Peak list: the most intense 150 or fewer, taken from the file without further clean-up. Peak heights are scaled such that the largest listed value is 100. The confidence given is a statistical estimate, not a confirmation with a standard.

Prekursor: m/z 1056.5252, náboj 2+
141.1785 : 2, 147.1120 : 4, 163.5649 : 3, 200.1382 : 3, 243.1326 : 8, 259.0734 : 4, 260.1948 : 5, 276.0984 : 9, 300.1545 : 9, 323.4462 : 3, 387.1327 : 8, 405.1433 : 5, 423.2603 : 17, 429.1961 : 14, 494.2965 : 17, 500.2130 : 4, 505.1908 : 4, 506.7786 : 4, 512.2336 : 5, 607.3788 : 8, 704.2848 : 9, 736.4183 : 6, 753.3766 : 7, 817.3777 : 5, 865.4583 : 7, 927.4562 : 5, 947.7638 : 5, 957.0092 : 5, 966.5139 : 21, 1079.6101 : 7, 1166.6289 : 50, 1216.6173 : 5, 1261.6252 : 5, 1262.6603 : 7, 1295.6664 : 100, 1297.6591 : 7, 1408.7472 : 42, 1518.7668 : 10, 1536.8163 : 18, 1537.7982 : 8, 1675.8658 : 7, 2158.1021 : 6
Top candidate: ADLEM(ox)QIESLTEELAYLK - 99%
Mods: oxidation on M5
Elemental formula: C92H150N20O34S
Calculated monoisotopic mass: 2111.0344 Da
Precursor mass error: +0.7 ppm
Share of listed intensity explained: 80%
Cleavages seen: 15 of 17
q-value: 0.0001
Taxon: Homo sapiens
Neutral mass: 2111.036 Da
Peak assignments:
y_1 147.11
internal LE 243.13
y_2 260.19
internal M(ox)Q 276.10
b_3 300.15
internal EM(ox)Q-H2O 387.13
internal EM(ox)Q 405.14
y_3 423.26
b_4 429.20
y_4 494.30
internal DLEM(ox) 505.19
b_5-CH4SO 512.23
y_5 607.38
b_6 704.28
y_6 736.42
b_7-CH4SO 753.38
b_7 817.38
y_7 865.46
y_8 966.51
y_9 1079.61
y_10 1166.63
y_11 1295.67
y_12 1408.75
y_13 1536.82

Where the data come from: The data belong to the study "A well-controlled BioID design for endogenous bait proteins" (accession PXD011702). Sample source (organism): Homo sapiens. The study develops a BioID proximity-labelling design for endogenous p53 in which a T2A-BirA* module is knocked into the TP53 locus and a base editor converts T2A cleavage into a p53-BirA* fusion, giving isogenic control and bait populations. Endogenous-design samples are compared with forced overexpression of p53-BirA* and parental controls by label-free quantification after doxorubicin treatment, in biological triplicate. Conditions of this sample: strain: HCT116; material: cells; treatment: doxorubicin and biotin; dose: doxorubicin 1 µM; biotin 50 µM; time: 24 h; medium: McCoy's 5A with dialyzed FBS; extract: streptavidin enrichment of biotinylated proteins. Proteins were proteolysed with trypsin. Instrument: Q Exactive. The software merged each recognised isotope cluster into one peak at charge 1.